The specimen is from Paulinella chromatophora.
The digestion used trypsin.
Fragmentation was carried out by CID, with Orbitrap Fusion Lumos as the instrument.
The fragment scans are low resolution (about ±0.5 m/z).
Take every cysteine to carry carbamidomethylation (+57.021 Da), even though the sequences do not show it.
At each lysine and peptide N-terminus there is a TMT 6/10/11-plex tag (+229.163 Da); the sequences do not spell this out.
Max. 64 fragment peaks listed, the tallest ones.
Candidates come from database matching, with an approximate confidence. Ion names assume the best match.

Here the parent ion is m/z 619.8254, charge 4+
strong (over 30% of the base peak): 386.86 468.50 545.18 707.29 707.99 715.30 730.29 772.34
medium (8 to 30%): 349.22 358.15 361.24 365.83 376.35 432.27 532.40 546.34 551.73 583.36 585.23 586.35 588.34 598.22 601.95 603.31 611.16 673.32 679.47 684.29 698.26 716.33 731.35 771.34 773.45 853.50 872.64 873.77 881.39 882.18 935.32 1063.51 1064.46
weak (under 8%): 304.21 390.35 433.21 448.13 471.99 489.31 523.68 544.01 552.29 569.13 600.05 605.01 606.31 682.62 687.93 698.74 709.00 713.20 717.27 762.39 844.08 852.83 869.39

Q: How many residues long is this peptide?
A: It contains 21 residues.

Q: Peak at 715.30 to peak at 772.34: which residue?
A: The gap equals 57.04 and corresponds to glycine (G), which has a residue mass of 57.02.

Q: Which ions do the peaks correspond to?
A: 304.21 [y2] | 361.24 [b1] | 365.83 [y6²⁺] | 386.86 [b6²⁺] | 432.27 [y3] | 433.21 [y3 iso1] | 545.18 [y4 or b3] | 551.73 [y10²⁺] | 598.22 [b4-H2O] | 673.32 [y5] | 687.93 [b11²⁺] | 698.26 [y13-H2O²⁺ or b5-NH3] | 707.29 [y13²⁺] | 713.20 [y6-NH3] | 715.30 [b5] | 730.29 [y6] | 731.35 [y6 iso1] | 762.39 [y14-H2O²⁺] | 771.34 [y14²⁺] | 772.34 [b6] | 773.45 [b6 iso1] | 852.83 [y15²⁺] | 881.39 [y16²⁺] | 935.32 [b7] | 1063.51 [b8] | 1064.46 [b8 iso1]

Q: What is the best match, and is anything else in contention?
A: MPSAVGYQPTLGTDVGQLQER
P(correct): 99%

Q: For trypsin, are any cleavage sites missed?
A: There are none.

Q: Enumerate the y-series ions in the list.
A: y2, y3, y5, y6, y10, y13, y14, y15 and y16.